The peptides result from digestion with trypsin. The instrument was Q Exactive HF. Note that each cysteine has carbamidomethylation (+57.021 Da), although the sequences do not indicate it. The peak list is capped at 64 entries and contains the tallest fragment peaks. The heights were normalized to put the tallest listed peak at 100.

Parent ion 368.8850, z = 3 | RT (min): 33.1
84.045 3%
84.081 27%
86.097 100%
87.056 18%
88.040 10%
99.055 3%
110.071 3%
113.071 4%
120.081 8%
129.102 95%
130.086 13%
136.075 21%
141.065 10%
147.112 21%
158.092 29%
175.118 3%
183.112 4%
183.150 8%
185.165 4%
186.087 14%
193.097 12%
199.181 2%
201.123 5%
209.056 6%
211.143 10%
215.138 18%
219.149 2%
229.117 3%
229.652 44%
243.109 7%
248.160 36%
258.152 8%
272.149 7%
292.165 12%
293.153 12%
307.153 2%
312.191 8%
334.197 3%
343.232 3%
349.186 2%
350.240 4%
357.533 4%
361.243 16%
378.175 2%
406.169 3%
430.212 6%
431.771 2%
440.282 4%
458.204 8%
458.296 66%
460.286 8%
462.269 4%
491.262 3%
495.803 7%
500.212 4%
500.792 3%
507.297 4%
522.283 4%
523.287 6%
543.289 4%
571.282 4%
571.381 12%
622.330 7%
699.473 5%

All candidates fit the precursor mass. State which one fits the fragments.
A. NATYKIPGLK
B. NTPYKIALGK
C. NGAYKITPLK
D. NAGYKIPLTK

Candidate D. Matched b and y ions per candidate: 4 for A, 2 for B, 10 for C and 14 for D.

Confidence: 99%
Peak identities:
* 84.081 = immonium K-NH3
* 86.097 = immonium L/I
* 87.056 = a1
* 129.102 = y1-H2O
* 130.086 = y1-NH3
* 136.075 = immonium Y
* 147.112 = y1
* 158.092 = a2
* 183.150 = internal IP-CO
* 186.087 = b2
* 211.143 = internal IP
* 215.138 = internal LT
* 229.652 = y4(2+)
* 243.109 = b3
* 248.160 = y2
* 292.165 = internal YK
* 312.191 = internal PLT
* 343.232 = y3-H2O
* 349.186 = internal GYK
* 350.240 = y6(2+)
* 361.243 = y3
* 378.175 = a4
* 406.169 = b4
* 431.771 = y7(2+)
* 440.282 = y4-H2O
* 458.296 = y4
* 460.286 = y8(2+)
* 462.269 = internal GYKI
* 495.803 = y9(2+)
* 571.381 = y5
* 699.473 = y6